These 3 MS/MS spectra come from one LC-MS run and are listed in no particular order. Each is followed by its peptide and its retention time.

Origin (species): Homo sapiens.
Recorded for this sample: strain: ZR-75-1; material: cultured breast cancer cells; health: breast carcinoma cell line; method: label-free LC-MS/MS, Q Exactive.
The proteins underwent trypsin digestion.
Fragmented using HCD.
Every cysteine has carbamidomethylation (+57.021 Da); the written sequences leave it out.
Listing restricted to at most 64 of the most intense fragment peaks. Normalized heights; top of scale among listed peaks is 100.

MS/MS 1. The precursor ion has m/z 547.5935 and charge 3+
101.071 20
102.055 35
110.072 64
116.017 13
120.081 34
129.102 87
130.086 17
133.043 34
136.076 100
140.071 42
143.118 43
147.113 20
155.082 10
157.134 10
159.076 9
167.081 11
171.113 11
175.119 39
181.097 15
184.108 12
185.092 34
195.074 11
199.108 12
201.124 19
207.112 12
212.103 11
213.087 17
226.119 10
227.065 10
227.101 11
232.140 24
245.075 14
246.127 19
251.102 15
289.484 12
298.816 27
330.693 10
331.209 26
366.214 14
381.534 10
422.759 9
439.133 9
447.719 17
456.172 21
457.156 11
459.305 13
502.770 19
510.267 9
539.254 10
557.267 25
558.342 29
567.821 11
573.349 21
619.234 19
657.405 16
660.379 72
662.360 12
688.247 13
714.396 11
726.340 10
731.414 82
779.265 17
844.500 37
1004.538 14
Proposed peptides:
- QTEDYCLASNKVGR: 99%
Assigned peaks:
175.119 → y1
232.140 → y2
331.209 → y3
459.305 → y4
573.349 → y5
660.379 → y6
330.693 → y6²⁺
731.414 → y7
366.214 → y7²⁺
844.500 → y8
422.759 → y8²⁺
1004.538 → y9
502.770 → y9²⁺
714.396 → y7-NH3
212.103 → b2-H2O
213.087 → b2-NH3
456.172 → b4-H2O
457.156 → b4-NH3
619.234 → b5-H2O
779.265 → b6-H2O
101.071 → a1
159.076 → AS internal
227.065 → ED-H2O internal
245.075 → ED internal
102.055 → E immonium
133.043 → C(cam) immonium
136.076 → Y immonium
RT (min): 14.5

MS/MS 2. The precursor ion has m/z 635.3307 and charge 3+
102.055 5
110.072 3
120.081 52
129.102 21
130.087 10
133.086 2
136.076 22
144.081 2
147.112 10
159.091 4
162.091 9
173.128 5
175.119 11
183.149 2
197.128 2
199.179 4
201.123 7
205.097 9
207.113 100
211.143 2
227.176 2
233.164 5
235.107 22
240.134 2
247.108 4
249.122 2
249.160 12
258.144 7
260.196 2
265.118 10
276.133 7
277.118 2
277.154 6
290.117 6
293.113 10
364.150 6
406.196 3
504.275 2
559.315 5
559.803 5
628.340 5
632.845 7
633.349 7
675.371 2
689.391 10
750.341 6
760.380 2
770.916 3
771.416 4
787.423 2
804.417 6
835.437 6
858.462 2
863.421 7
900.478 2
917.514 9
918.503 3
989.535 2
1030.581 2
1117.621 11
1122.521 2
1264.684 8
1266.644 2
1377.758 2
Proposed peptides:
- SFEYLFSLIDREKEK: 99%
Assigned peaks:
147.112 → y1
689.391 → y5
804.417 → y6
917.514 → y7
1030.581 → y8
1117.621 → y9
559.315 → y9²⁺
1264.684 → y10
632.845 → y10²⁺
1377.758 → y11
770.916 → y12²⁺
835.437 → y13²⁺
235.107 → b2
364.150 → b3
129.102 → y1-H2O
130.087 → y1-NH3
258.144 → y2-H2O
900.478 → y7-NH3
207.113 → a2
173.128 → SL-CO internal
199.179 → LI-CO internal
201.123 → SL internal
227.176 → LI internal
249.122 → FE-CO internal
249.160 → YL-CO internal
265.118 → EY-CO internal
277.118 → FE internal
277.154 → YL internal
293.113 → EY internal
406.196 → EYL internal
102.055 → E immonium
120.081 → F immonium
136.076 → Y immonium
633.349 → y10²⁺+i
771.416 → y12²⁺+i
RT (min): 165.6

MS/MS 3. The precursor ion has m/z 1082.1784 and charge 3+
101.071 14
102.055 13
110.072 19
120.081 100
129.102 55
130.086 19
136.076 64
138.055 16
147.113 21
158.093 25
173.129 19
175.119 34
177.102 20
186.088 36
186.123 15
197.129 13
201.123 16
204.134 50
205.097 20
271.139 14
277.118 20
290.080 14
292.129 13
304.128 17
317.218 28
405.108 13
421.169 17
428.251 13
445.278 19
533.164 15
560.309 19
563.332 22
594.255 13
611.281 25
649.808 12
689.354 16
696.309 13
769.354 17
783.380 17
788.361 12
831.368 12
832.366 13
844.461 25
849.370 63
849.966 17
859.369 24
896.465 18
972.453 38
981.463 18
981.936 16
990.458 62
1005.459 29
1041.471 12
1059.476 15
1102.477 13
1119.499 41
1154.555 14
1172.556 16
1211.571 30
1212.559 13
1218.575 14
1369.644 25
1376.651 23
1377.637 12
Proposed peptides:
- NASGQTHYLSLSGFELYGTVNGVCEDQLGK: 99%
Assigned peaks:
147.113 → y1
204.134 → y2
317.218 → y3
445.278 → y4
560.309 → y5
689.354 → y6
849.370 → y7
1005.459 → y9
1119.499 → y10
1218.575 → y11
1376.651 → y13
186.088 → b2
696.309 → b7
859.369 → b8
972.453 → b9
1059.476 → b10
1172.556 → b11
129.102 → y1-H2O
130.086 → y1-NH3
186.123 → y2-H2O
428.251 → y4-NH3
831.368 → y7-H2O
832.366 → y7-NH3
1102.477 → y10-NH3
1041.471 → b10-H2O
1154.555 → b11-H2O
649.808 → b13-H2O²⁺
788.361 → b15-NH3²⁺
158.093 → a2
173.129 → LS-CO internal
177.102 → GF-CO internal
201.123 → LS internal
205.097 → GF internal
271.139 → VNG internal
277.118 → FE internal
290.080 → CE internal
292.129 → SGF internal
405.108 → CED internal
421.169 → SGFE internal
533.164 → CEDQ internal
101.071 → Q immonium
102.055 → E immonium
110.072 → H immonium
120.081 → F immonium
136.076 → Y immonium
RT (min): 177.4